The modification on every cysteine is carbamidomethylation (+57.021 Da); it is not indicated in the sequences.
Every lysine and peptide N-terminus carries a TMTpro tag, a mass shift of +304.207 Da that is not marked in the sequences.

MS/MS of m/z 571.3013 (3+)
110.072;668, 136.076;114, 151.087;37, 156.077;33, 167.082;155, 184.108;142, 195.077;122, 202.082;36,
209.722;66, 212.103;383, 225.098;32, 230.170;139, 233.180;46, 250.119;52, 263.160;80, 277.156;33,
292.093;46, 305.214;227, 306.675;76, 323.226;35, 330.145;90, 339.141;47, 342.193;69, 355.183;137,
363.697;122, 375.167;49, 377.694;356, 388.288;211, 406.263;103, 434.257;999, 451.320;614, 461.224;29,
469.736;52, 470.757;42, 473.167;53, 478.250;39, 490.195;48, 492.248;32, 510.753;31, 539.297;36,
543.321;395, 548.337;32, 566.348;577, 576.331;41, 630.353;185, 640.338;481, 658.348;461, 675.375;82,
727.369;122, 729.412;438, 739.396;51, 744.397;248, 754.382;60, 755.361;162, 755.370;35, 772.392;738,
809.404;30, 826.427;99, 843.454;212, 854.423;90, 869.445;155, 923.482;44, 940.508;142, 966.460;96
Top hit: EHSNPNYDK
Posterior probability: 99%
Other contenders: n/a
Mods: only the fixed ones | Calculated monoisotopic mass: 1710.8822 Da | Error: -0.1 ppm | Cleavages seen: 7 of 8 | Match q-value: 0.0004 | Observed mass: 1710.882 Da
Peaks accounted for:
immonium H 110.072
immonium Y 136.076
NP-CO internal 184.108
SN internal 202.082
NP internal 212.103
HS internal 225.098
b2-H2O^2+ 277.156
whole tag 305.214
HSN internal 339.141
PNY internal 375.167
b4-H2O^2+ 377.694
a1 406.263
b1 434.257
y1 451.320
y5^2+ 470.757
PNYD internal 490.195
b6^2+ 492.248
a2 543.321
y2-H2O 548.337
y2 566.348
a3 630.353
b3-H2O 640.338
b3 658.348
y3 729.412
a4 744.397
b4-H2O 754.382
b4-NH3 755.361
b4 772.392
y4-NH3 826.427
y4 843.454
b5 869.445
y5-NH3 923.482
y5 940.508
b6-NH3 966.460

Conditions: Source organism: Homo sapiens. Heart tissue reduced/alkylated (TCEP, chloroacetamide), SP3 Lys-C/trypsin digestion, TiO2 then Fe-NTA phosphopeptide enrichment, TMTpro labelling, high-pH reversed-phase fractionation into 12 fractions, nanoLC C18 on Q Exactive HF-X, DDA top15 HCD. Cleaved with trypsin. Mass spectrometer used: Q Exactive HF-X. Charge deconvolution was applied to those fragments whose charge was readable.